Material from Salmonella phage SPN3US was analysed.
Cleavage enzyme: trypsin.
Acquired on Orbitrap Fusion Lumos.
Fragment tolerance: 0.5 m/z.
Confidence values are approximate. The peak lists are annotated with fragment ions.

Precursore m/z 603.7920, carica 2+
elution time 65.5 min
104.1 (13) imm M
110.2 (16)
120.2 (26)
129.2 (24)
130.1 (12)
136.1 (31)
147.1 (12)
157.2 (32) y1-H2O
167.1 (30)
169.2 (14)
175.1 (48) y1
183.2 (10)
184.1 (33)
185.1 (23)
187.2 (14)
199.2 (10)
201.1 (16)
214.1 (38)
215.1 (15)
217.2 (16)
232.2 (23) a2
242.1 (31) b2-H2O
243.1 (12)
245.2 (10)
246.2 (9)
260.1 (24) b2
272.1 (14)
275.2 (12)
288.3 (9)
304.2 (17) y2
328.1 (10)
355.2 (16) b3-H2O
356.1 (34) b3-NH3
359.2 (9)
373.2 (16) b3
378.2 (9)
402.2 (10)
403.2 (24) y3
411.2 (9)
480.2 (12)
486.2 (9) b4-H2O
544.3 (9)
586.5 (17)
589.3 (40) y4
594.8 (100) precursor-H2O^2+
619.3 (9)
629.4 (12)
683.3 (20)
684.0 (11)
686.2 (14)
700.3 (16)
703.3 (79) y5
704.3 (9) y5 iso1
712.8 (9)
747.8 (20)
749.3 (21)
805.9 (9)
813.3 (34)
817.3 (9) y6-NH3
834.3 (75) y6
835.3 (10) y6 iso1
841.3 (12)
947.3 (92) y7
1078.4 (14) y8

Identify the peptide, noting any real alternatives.
QMLMNWVER
Confidence: 99%

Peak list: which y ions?
y1, y2, y3, y4, y5, y6, y7 and y8.

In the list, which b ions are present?
b2 and b3.